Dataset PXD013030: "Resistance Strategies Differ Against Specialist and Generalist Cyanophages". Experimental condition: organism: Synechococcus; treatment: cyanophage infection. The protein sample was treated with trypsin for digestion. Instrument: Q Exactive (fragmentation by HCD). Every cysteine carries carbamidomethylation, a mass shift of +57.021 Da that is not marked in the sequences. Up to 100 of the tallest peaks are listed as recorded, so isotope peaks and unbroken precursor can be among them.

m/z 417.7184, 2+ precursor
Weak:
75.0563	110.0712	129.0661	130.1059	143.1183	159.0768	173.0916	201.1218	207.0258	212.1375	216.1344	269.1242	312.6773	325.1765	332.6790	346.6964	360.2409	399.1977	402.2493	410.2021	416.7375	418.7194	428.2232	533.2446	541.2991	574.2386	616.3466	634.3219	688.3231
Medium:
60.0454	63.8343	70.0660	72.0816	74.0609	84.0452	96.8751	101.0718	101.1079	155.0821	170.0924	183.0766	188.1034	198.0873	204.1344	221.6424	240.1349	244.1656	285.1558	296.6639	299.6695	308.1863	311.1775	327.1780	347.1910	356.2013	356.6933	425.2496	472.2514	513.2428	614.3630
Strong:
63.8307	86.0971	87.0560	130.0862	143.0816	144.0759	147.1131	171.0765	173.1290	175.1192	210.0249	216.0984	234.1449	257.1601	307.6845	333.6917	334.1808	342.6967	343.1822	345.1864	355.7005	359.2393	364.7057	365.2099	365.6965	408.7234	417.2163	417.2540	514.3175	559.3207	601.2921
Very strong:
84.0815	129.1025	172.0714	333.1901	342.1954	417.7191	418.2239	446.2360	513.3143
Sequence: SLRDESK
ID confidence: fairly confident
Mods: none | Calculated mass: 833.4243 Da | Backbone bonds with an ion: 4 of 6 | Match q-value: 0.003
Fragment matches: 147.1131 (y1); 234.1449 (y2); 634.3219 (y5); 201.1218 (b2); 472.2514 (b4); 601.2921 (b5); 688.3231 (b6); 129.1025 (y1-H2O); 130.0862 (y1-NH3); 216.1344 (y2-H2O); 365.6965 (y6-NH3 2+); 60.0454 (a1); 173.1290 (a2); 417.7191 (precursor 2+); 84.0452 (E-H2O immonium); 84.0815 (K-NH3 immonium); 86.0971 (L/I immonium); 101.1079 (K immonium); 130.1059 (y1-H2O M+1); 418.2239 (precursor 2+ M+1)